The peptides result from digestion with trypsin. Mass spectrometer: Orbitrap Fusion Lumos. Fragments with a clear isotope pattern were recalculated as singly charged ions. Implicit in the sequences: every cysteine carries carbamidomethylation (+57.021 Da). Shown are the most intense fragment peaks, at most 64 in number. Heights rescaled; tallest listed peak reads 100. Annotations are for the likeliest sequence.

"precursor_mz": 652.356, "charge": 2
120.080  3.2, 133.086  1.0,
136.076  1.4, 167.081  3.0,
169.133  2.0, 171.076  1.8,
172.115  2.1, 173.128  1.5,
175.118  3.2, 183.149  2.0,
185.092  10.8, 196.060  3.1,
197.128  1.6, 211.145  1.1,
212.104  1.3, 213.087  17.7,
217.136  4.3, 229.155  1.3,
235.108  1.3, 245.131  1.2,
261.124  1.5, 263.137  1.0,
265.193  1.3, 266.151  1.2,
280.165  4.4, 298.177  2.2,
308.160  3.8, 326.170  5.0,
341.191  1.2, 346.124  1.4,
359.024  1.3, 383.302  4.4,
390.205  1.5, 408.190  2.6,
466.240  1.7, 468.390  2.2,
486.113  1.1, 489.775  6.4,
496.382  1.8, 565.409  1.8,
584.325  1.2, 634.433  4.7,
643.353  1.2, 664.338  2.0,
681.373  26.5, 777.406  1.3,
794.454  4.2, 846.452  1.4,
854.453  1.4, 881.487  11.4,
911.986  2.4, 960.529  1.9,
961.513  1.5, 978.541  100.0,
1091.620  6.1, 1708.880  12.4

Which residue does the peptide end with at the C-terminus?
Arginine, written R.

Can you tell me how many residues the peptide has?
Peptide length = 11 residues.

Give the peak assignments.
- y1, 175.12
- y4, 584.33
- y5, 681.37
- y5(2+), 341.19
- y6, 794.45
- y7, 881.49
- y8, 978.54
- y8(2+), 489.78
- y9, 1091.62
- b2, 213.09
- b3, 326.17
- y5-17, 664.34
- y8-18, 960.53
- y8-17, 961.51
- b3-18, 308.16
- a2, 185.09
- a3, 298.18
- prec-18(2+), 643.35
- int. PL-28, 183.15
- int. PL, 211.15
- int. PY, 261.12
- int. PYF, 408.19
- F immonium, 120.08
- Y immonium, 136.08

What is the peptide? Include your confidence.
DPLPSLPYFVR
Estimated confidence: almost certain

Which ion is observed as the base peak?
Assignment for m/z 978.541: y8, i.e. the last 8 residues (PSLPYFVR), charge 1+.

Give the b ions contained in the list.
b2 and b3.